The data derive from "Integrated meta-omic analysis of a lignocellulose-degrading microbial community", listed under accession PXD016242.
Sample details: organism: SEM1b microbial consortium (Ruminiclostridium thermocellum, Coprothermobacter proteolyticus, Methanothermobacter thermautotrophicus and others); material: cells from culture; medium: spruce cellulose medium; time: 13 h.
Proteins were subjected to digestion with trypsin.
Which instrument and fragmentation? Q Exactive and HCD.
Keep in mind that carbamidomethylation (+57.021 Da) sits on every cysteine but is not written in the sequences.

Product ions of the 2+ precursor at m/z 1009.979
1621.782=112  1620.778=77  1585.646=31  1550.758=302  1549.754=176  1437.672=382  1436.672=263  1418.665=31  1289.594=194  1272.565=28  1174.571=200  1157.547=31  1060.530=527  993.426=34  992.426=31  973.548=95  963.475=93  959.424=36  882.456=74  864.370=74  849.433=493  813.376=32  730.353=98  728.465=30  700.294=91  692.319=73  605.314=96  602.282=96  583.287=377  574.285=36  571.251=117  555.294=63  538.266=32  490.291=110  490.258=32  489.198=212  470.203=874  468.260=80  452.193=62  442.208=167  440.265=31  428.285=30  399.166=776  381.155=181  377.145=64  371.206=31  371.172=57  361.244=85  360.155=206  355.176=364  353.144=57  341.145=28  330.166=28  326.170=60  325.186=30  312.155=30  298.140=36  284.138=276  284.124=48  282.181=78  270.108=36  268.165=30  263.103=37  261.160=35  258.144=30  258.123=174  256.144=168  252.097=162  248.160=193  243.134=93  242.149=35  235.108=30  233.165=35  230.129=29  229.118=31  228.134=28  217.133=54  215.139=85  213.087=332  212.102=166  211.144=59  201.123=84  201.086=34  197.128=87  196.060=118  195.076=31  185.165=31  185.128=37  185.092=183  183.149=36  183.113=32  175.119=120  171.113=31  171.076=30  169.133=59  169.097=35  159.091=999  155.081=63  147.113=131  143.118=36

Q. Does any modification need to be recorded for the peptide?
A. No, nothing to report.

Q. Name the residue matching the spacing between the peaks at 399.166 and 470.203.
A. Difference 71.037, in line with alanine (A) (residue mass 71.037).

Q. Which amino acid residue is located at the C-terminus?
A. Lysine [K].

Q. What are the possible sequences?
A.
1) DPWALFDNPNPFDEITK: confident

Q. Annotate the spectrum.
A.
- 159.091: Imm-W
- 470.203: b4
- 399.166: b3
- 1060.530: y9
- 849.433: y7
- 1437.672: y12 isotope
- 583.287: b5
- 355.176: int(PWA)
- 213.087: b2
- 1550.758: y13 isotope
- 284.138: int(PW)
- 1436.672: y12
- 489.198: int(PFDE)
- 360.155: int(PFD)
- 1174.571: y10
- 1289.594: y11
- 248.160: y2
- 185.092: a2
- 381.155: b3-H2O
- 1549.754: y13
- 258.123: int(WA)
- 256.144: int(PW-CO)
- 442.208: a4
- 212.102: int(NP)
- 147.113: y1
- 571.251: int(PNPFD)
- 1621.782: y14 isotope
- 490.291: y4
- 730.353: b6
- 602.282: int(PFDEI)
- 605.314: y5
- 963.475: y8
- 243.134: int(EI)
- 700.294: int(PNPFDE)
- 197.128: int(IT-H2O)
- 215.139: int(IT)
- 361.244: y3
- 468.260: int(PWAL)
- 1620.778: y14
- 377.145: int(FDN)
- 555.294: a5
- 452.193: b4-H2O
- 371.172: a3
- 263.103: int(FD)
- 185.128: int(AL)
- 959.424: b8
- 261.160: int(LF)
- 233.165: int(LF-CO)
- 1418.665: y12-H2O
- 371.206: int(WAL)
- 195.076: b2-H2O
- 1157.547: y10-NH3
- 235.108: int(FD-CO)
- 230.129: int(WA-CO)
- 1272.565: y11-NH3